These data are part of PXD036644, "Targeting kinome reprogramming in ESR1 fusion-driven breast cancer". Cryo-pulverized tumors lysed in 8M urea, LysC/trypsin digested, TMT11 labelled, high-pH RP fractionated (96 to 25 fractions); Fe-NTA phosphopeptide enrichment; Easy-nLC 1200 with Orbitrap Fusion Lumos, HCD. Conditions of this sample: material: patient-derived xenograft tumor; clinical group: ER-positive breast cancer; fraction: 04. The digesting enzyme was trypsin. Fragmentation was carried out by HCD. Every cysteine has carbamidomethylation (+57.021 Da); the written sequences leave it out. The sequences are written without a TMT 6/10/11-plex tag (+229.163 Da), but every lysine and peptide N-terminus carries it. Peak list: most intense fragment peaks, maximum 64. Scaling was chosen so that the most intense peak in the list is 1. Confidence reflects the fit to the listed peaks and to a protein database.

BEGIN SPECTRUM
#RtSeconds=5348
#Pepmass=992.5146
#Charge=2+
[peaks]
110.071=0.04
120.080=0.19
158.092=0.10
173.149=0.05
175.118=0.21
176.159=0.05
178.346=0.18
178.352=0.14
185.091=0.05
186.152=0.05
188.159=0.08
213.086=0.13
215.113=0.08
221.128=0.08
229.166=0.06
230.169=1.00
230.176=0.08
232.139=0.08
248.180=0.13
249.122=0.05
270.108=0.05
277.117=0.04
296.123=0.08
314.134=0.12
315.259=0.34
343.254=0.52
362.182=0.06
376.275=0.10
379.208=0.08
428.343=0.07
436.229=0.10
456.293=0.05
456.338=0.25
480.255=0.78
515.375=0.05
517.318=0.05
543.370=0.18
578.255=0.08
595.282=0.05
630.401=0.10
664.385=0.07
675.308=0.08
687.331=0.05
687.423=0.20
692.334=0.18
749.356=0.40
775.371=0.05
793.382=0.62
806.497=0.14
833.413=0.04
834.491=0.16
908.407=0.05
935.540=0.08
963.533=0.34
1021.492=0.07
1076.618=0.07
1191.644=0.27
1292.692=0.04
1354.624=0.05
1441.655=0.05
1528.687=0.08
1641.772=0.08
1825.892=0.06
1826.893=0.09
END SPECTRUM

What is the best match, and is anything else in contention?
{"LLSSGFEIDTPDTFGR": 0.99}

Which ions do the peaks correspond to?
  120.08 imm F
  158.09 y1-NH3
  175.12 y1
  185.09 internal-PD-CO
  213.09 internal-PD
  215.11 y2-NH3
  221.13 internal-TF-CO
  230.17 tag ion
  232.14 y2
  249.12 internal-TF
  277.12 internal-FE
  296.12 internal-DTP-H2O
  314.13 internal-DTP
  315.26 a1
  343.25 b1
  362.18 y3-NH3
  379.21 y3
  428.34 a2
  456.34 b2
  480.26 y4
  515.38 a3
  543.37 b3
  578.26 y5-NH3
  595.28 y5
  630.40 b4
  675.31 y6-NH3
  687.42 b5
  692.33 y6
  775.37 y7-H2O
  793.38 y7
  806.50 a6
  834.49 b6
  908.41 y8
  935.54 a7
  963.53 b7
  1021.49 y9
  1076.62 b8
  1191.64 b9
  1292.69 b10
  1354.62 y12
  1441.66 y13
  1528.69 y14
  1641.77 y15

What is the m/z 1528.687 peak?
The ion y14 gives the peak at m/z 1528.687; it corresponds to the last 14 residues (SSGFEIDTPDTFGR), charge 1+.

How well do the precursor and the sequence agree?
Taking 992.5149 as the calculated m/z, the error equals -0.3 ppm.

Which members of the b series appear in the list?
b1, b2, b3, b4, b5, b6, b7, b8, b9 and b10.

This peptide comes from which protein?
Serine/threonine-protein phosphatase 6 regulatory ankyrin repeat subunit B (Ankrd44, B2RXR6, Mus musculus), residues 391 to 406.